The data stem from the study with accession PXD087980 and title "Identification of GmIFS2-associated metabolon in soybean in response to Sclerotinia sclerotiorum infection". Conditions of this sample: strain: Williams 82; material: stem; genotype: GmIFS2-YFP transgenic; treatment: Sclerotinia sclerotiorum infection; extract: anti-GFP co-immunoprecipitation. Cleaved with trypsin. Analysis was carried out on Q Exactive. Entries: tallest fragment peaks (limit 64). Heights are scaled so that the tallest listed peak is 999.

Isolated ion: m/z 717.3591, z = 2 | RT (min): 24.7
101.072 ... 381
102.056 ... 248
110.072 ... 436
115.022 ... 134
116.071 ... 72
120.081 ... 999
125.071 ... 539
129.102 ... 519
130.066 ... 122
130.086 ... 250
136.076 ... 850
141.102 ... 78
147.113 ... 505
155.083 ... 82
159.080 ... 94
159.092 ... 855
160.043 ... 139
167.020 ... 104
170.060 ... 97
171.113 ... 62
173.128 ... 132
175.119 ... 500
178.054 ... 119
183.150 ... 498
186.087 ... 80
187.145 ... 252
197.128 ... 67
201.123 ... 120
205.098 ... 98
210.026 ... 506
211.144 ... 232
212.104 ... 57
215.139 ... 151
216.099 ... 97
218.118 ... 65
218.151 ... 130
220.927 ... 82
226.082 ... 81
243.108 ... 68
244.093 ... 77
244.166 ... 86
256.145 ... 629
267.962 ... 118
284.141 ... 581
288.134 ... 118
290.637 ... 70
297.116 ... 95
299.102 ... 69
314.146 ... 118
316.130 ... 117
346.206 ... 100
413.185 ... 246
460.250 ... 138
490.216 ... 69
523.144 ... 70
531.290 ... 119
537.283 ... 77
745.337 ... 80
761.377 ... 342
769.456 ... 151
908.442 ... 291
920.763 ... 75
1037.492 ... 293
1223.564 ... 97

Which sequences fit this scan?
LPWEFTEANQAK - almost certain

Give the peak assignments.
immonium Q (101.072), immonium E (102.056), immonium F (120.081), y1-H2O (129.102), y1-NH3 (130.086), y1 (147.113), immonium W (159.092), a2 (183.150), y2-NH3 (201.123), b2 (211.144), y2 (218.151), internal ANQ (314.146), y3 (346.206), internal PWE (413.185), y4 (460.250), y5 (531.290), y7 (761.377), y8 (908.442), y9 (1037.492), y10 (1223.564)

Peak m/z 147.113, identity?
The signal at m/z 147.113 corresponds to y1, namely the last residue (K), charge 1+.

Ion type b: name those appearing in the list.
b2.

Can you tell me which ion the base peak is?
The peak at m/z 120.081 belongs to immonium F, i.e. the immonium ion of phenylalanine.